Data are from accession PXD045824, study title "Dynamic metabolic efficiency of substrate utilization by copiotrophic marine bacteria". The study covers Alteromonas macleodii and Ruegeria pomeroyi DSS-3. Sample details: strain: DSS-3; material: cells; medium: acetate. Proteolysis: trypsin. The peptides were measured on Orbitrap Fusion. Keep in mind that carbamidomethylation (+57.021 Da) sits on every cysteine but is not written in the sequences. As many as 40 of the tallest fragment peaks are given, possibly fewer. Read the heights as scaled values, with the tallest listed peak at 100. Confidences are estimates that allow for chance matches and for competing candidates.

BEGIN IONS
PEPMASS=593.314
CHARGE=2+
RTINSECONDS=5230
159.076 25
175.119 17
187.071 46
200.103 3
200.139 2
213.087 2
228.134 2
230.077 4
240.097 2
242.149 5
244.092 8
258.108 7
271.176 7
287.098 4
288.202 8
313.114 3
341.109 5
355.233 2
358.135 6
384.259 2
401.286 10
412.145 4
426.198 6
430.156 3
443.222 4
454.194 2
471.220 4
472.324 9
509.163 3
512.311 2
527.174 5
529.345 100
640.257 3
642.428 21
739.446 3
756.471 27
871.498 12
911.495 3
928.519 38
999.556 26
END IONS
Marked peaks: 175.119 = y1 +R, 288.202 = y2 +L, 401.286 = y3 +L, 472.324 = y4 +A, 529.345 = y5 +G, 642.428 = y6 +I, 756.471 = y7 +N, 871.498 = y8 +D, 928.519 = y9 +G, 999.556 = y10 +A, 187.071 = b2 +GE, 258.108 = b3 +A, 430.156 = b5 +GD, 271.176 = y2-NH3, 384.259 = y3-NH3, 739.446 = y7-NH3, 911.495 = y9-NH3, 240.097 = b3-H2O, 412.145 = b5-H2O, 527.174 = b6-NH3, 640.257 = b7-NH3, 159.076 = a2, 200.139 = int NI-CO, 228.134 = int NI, 230.077 = int DN, 242.149 = int IGA, 244.092 = int AGD, 287.098 = int GDN, 355.233 = int IGAL, 358.135 = int AGDN
Putative peptide: GEAGDNIGALLR [firm, 99%]
Calculated mass: 1184.6149 Da
Matched intensity: 92%
Bond coverage: 10 of 11
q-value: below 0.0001
Protein match: Elongation factor Tu (tuf1, Q5LMR5)
Residues: 266-277
Protein's organism: Ruegeria pomeroyi
Neutral mass: 1184.613 Da
Order not shown by the fragments: G1-E2